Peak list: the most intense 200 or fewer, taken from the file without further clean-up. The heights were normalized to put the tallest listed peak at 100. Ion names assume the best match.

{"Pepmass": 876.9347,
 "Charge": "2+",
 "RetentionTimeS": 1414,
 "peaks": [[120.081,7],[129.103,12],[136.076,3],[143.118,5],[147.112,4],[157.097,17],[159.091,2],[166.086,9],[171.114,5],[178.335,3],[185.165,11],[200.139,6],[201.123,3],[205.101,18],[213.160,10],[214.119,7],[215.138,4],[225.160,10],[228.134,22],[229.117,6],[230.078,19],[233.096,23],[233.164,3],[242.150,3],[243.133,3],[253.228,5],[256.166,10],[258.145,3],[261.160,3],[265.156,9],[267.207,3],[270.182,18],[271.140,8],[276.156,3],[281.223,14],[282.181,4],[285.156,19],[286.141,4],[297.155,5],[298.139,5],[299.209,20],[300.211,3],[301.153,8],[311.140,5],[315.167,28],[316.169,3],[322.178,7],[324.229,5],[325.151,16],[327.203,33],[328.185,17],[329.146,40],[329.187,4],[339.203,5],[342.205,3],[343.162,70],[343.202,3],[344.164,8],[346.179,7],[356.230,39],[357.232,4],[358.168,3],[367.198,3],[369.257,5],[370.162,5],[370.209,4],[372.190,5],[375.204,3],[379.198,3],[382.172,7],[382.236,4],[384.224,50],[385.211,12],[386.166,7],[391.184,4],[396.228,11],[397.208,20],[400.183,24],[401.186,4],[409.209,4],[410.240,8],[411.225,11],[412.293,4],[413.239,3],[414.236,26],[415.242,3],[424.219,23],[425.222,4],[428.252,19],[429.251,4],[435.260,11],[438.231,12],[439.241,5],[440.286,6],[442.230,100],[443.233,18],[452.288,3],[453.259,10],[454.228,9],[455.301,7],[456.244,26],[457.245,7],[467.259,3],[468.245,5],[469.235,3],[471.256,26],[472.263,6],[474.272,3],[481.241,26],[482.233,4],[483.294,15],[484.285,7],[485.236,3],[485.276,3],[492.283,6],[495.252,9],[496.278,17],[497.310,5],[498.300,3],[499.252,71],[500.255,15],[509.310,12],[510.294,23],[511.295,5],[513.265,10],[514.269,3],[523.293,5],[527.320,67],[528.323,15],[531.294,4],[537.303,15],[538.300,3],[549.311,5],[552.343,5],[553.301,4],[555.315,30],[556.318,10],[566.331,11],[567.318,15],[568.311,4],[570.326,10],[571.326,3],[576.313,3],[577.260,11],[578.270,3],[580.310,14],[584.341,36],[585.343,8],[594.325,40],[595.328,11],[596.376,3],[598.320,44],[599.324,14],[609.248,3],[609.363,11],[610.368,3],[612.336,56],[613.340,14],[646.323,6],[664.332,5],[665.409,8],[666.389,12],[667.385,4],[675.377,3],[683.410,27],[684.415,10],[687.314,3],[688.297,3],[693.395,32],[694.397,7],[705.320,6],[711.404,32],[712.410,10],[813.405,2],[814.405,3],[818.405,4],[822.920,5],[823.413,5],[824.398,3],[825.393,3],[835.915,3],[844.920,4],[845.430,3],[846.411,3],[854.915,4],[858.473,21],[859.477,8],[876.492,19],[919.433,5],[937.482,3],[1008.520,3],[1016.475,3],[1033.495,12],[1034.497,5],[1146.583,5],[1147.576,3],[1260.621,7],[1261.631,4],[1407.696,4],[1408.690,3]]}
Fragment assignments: 147.112 y1, 276.156 y2, 391.184 y3, 577.260 y4, 705.320 y5, 818.405 y6, 1033.495 y8, 1146.583 y9, 1260.621 y10, 1407.696 y11, 233.096 b2, 346.179 b3, 129.103 y1-H2O, 258.145 y2-H2O, 687.314 y5-H2O, 688.297 y5-NH3, 1016.475 y8-NH3, 205.101 a2, 120.081 imm. F, 159.091 imm. W, 1034.497 y8 M+1, 1261.631 y10 M+1, 1408.690 y11 M+1
Candidate peptides:
1. TMLFNINTLQWDEK 0.90
PTMs: none | Chemical formula: C79H121N19O24S | Calculated monoisotopic mass: 1751.8553 Da | Mass error: -0.2 ppm | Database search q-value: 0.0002 | Source protein: Glycerol kinase (glpK, Q9KLJ9) | Position in protein: 190-203 | Order not fixed by the main ion series: T1-M2, N7-T8

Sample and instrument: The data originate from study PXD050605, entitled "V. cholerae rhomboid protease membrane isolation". Species: Vibrio cholerae O1 biovar El Tor str. N16961. Recorded for this sample: strain: N16961; material: membrane fraction; fraction: gel band 10. Digestion: trypsin. Mass spectrometer: Orbitrap Fusion Lumos.